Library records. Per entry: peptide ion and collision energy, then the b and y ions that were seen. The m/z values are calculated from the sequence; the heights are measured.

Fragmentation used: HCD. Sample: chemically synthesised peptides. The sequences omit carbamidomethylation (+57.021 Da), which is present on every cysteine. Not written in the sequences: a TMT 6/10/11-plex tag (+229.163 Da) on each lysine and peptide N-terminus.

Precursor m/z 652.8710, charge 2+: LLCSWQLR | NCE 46
175.119, 100% y1
288.203, 14% y2
343.254, 72% b1
416.262, 8% y3
456.338, 51% b2
602.341, 7% y4
616.369, 51% b3
689.373, 10% y5
703.401, 47% b4
849.404, 9% y6
889.480, 7% b5
962.488, 10% y7
1017.539, 2% b6

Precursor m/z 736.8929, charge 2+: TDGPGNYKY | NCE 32
331.218, 12% b1
446.245, 92% b2
503.266, 16% b3
539.339, 16% y2
646.356, 36% b8^2
657.341, 4% b5
702.402, 13% y3
771.383, 15% b6
816.445, 6% y4
873.467, 8% y5
934.447, 11% b7
970.520, 22% y6
1027.541, 100% y7
1142.568, 20% y8

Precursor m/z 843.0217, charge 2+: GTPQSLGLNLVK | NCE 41
287.192, 49% b1
376.276, 100% y1
388.239, 78% b2
475.344, 41% y2
588.428, 20% y3
613.351, 28% b4
700.383, 32% b5
702.471, 20% y4
813.467, 15% b6
815.555, 6% y5
870.488, 27% b7
872.577, 20% y6
983.572, 10% b8
985.661, 6% y7
1072.693, 8% y8
1097.615, 20% b9
1200.751, 2% y9
1210.699, 7% b10
1297.804, 8% y10
1309.768, 3% b11

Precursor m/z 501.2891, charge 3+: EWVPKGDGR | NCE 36
175.119, 13% y1
232.140, 100% y2
359.213, 17% b1
404.189, 2% y4
429.753, 12% y6^2
479.288, 4% y7^2
545.292, 24% b2
549.839, 7% b5^2
572.327, 11% y8^2
578.350, 3% b6^2
635.863, 84% b7^2
644.361, 23% b3
664.374, 11% b8^2
858.500, 10% y6

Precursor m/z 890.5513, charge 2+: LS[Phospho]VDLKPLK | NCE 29
343.254, 22% b1
376.276, 34% y1
489.360, 17% y2
510.253, 12% b2
528.881, 32% y5^2
586.413, 100% y3
597.849, 9% b6^2
609.321, 4% b3
635.929, 10% y7^2
702.917, 7% b8^2
719.428, 6% y8^2
724.348, 35% b4
837.432, 10% b5
943.670, 22% y4
1056.755, 53% y5
1171.781, 21% y6
1194.690, 21% b6
1270.850, 17% y7

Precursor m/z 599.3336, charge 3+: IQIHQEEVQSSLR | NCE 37
175.119, 23% y1
288.203, 4% y2
343.254, 16% b1
361.232, 18% b4^2
375.235, 5% y3
425.261, 32% b5^2
462.267, 15% y4
471.313, 100% b2
489.782, 19% b6^2
554.303, 27% b7^2
584.397, 69% b3
590.326, 29% y5
603.838, 5% b8^2
606.802, 7% y10^2
689.394, 27% y6
721.456, 28% b4
818.437, 25% y7
947.479, 37% y8
1075.538, 25% y9
1212.597, 4% y10

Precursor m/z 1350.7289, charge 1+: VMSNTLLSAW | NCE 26
329.239, 7% b1
460.279, 9% b2
547.311, 7% b3
661.354, 11% b4
762.402, 25% b5
875.486, 64% b6
988.570, 100% b7
1022.498, 2% y9
1075.602, 72% b8
1146.639, 57% b9